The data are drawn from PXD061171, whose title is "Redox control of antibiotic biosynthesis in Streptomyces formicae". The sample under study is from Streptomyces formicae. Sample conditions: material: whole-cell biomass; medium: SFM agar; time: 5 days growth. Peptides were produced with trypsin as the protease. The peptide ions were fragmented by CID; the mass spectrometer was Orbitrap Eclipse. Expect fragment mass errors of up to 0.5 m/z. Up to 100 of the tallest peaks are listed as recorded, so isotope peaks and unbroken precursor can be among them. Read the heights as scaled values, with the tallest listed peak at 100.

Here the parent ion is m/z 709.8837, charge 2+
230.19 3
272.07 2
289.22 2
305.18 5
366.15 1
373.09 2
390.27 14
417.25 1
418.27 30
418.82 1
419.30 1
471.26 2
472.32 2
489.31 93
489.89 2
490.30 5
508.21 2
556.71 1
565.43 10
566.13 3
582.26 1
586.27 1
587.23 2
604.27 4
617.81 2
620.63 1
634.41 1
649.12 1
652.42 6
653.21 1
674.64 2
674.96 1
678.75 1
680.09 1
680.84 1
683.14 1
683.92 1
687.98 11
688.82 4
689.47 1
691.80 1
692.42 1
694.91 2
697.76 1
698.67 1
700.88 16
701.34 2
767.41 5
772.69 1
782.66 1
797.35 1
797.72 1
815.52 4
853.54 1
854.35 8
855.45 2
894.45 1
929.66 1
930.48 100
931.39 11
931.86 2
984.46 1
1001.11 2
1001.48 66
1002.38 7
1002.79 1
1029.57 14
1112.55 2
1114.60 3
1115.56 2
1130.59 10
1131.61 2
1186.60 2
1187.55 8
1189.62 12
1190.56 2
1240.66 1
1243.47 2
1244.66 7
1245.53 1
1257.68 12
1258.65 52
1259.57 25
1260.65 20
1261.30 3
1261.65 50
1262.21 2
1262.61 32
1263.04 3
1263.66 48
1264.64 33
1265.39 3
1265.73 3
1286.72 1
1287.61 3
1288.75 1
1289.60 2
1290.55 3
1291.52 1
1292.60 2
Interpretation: (tmtpro)-IFSYDVTGGR
Probability: 0.99
PTMs: a TMTpro tag on the N-terminus; Elemental formula: C58[13C]7H100N14[15N]2O19; Calculated mass: 1417.7526 Da; Backbone bonds with an ion: 9 of 9; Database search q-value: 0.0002; Source protein: Proteasome subunit beta (prcB, A0ABY3WNF0); Location: 169-178; Protein's organism: Streptomyces formicae; Neutral mass: 1417.753 Da
Explained peaks: b5 = 930.48, y5 = 489.31, y9 = 1001.48, b1 = 418.27, prec-H2O++ = 700.88, a1 or y4 = 390.27, b6 = 1029.57, b5 M+1 = 931.39, b2 = 565.43, b7 = 1130.59, y8 = 854.35, b8 = 1187.55, b9 = 1244.66, y9 M+1 = 1002.38, b3 = 652.42, y7 = 767.41, b4 = 815.52, y6 = 604.27, y5-NH3 = 472.32, b7 M+1 = 1131.61, y8 M+1 = 855.45, y3-NH3 = 272.07, b9 M+1 = 1245.53